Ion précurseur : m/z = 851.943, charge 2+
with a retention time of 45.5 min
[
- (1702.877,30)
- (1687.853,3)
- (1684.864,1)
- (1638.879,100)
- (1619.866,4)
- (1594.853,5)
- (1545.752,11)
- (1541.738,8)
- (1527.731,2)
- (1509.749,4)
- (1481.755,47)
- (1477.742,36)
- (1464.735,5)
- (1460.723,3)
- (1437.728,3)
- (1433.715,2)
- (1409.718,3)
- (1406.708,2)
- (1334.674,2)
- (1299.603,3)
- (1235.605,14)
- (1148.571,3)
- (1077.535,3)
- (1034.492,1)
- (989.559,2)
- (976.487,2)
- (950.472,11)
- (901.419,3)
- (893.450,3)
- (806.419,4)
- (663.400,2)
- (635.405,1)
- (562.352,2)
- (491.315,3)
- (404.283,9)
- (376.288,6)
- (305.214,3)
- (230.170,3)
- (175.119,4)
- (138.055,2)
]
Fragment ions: 175.12 = y1+ | 305.21 = whole tag | 376.29 = a1+ | 404.28 = b1+ | 491.32 = b2+ | 562.35 = b3+ | 635.41 = a4+ | 663.40 = b4+ | 806.42 = y7+ | 893.45 = y8+ | 976.49 = y9-CH4SO+ | 989.56 = b8-CH4SO+ | 1077.54 = y10-CH4SO+ | 1148.57 = y11-CH4SO+ | 1235.61 = y12-CH4SO+ | 1299.60 = y12+ | 1702.88 = p+
Suggested sequence: [TMTpro]-VSATM[Oxidation]SGVTTC[Carbamidomethyl]LR (very likely)
Modified residues: a TMTpro tag on the N-terminus, oxidation on M5 and carbamidomethylation on C11 | Theoretical neutral mass: 1701.8714 Da | Share of listed intensity explained: 26% | Measured neutral mass: 1701.871 Da | Peptide ends: one end was not made by the enzyme | Stretches of unproven order: G7-L12

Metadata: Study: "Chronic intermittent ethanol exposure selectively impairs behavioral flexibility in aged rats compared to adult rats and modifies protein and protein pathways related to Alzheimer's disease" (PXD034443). Sample organism: Rattus norvegicus. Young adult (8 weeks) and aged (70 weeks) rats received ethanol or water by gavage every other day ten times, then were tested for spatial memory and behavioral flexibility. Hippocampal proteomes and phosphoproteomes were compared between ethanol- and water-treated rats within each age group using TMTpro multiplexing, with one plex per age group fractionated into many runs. Experimental condition: material: hippocampus; time: aged (70 weeks old at start); tmt mix: ethanol gavage and water gavage rats; fraction: 2. Protease used: trypsin. Instrument of acquisition: Q Exactive HF.